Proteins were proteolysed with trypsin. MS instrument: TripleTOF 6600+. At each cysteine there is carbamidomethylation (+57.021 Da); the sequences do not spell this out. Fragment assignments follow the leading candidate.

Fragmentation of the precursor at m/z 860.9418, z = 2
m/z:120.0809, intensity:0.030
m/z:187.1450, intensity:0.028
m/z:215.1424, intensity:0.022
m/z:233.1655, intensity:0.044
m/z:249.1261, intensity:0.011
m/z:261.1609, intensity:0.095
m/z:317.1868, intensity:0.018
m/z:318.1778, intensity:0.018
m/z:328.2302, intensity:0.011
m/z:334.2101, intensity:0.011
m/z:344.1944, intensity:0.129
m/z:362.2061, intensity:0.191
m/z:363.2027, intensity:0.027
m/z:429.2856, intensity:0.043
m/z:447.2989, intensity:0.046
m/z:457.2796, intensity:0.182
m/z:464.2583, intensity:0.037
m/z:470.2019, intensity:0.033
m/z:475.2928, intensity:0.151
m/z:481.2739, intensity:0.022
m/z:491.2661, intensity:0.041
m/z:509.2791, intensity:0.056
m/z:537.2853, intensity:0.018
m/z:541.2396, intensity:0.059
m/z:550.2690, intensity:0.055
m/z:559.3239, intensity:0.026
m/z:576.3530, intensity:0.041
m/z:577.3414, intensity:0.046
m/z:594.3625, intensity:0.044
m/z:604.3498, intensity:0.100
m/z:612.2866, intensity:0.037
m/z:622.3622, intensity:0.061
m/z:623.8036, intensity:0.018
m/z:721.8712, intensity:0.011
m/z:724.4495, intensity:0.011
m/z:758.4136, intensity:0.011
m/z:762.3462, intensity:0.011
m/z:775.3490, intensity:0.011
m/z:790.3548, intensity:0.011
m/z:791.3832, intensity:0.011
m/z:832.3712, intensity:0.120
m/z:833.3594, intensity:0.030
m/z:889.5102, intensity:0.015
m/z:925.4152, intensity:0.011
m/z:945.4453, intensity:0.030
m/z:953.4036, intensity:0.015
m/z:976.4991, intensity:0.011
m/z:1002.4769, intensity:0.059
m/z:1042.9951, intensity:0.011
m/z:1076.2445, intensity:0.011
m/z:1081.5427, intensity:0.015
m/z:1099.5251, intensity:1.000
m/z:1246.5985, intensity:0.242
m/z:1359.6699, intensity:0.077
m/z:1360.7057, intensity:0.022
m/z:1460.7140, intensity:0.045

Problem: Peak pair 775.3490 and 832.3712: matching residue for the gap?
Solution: Observed 57.0222, residue mass 57.0215, matched to glycine (G).

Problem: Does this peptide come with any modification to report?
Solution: No, none to report.

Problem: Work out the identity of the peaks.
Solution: 470.2019 y3, 541.2396 y4, 612.2866 y5, 775.3490 y6, 832.3712 y7, 945.4453 y8, 1002.4769 y9, 1099.5251 y10, 550.2690 y10²⁺, 1246.5985 y11, 623.8036 y11²⁺, 1359.6699 y12, 1460.7140 y13, 261.1609 b2, 362.2061 b3, 475.2928 b4, 622.3622 b5, 889.5102 b8, 721.8712 y13-H2O²⁺, 344.1944 b3-H2O, 457.2796 b4-H2O, 604.3498 b5-H2O, 758.4136 b7-H2O, 233.1655 a2, 334.2101 a3, 447.2989 a4, 594.3625 a5, 249.1261 internal FT, 509.2791 internal FTLF, 120.0809 immonium F

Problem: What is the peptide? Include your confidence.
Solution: LFTLFPGLGYAACYK
P(correct): 99%

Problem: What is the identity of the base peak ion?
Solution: Assignment for m/z 1099.5251: y10, i.e. the last 10 residues (PGLGYAACYK), charge 1+.

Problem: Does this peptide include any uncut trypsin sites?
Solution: None were missed.

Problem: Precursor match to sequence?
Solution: Theoretical m/z 860.9420; mass error -0.2 ppm.

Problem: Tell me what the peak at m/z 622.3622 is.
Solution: You are looking at b5 at m/z 622.3622, which corresponds to the first 5 residues (LFTLF), charge 1+.